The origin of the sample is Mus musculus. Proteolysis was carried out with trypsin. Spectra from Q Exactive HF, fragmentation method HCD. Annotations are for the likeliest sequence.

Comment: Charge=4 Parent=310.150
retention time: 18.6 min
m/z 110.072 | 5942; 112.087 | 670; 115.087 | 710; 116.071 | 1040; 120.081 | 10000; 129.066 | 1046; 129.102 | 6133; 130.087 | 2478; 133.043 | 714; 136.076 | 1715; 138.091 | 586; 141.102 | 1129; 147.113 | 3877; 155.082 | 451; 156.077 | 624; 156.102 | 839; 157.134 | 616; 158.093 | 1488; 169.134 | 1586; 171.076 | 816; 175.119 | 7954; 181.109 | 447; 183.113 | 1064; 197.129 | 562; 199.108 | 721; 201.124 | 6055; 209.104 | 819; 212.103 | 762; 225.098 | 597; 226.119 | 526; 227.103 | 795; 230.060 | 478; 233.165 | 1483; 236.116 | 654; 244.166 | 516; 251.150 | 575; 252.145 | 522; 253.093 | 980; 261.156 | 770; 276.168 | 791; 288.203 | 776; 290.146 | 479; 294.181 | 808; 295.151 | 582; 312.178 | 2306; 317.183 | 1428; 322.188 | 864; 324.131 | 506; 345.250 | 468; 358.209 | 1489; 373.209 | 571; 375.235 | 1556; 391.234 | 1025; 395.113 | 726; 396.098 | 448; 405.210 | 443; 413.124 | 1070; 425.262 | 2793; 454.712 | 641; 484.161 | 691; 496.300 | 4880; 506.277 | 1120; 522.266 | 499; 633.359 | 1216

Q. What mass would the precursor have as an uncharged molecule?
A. Using (m/z − 1.00728) × 4, the mass is 1236.571 Da.

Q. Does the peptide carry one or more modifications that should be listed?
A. Yes, it has carbamidomethylation on C4.

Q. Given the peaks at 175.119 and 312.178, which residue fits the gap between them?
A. Observed 137.059, residue mass 137.059, matched to histidine (H).

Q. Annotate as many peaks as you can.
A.
y1 +R: 175.119
y2 +H: 312.178
y3 +L: 425.262
y4 +A: 496.300
y5 +H: 633.359
y5²⁺: 317.183
y7²⁺ +C[+57.0215]D: 454.712
y1-NH3: 158.093
y2-NH3: 295.151
int(HAL): 322.188
int(DHA): 324.131
int(C[+57.0215]DH): 413.124
int(C[+57.0215]DHA): 484.161
immonium H: 110.072
immonium R-NH3: 112.087
immonium C(cam): 133.043

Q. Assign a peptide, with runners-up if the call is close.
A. TDLC[+57.0215]DHALHR
Confidence in the match: 99%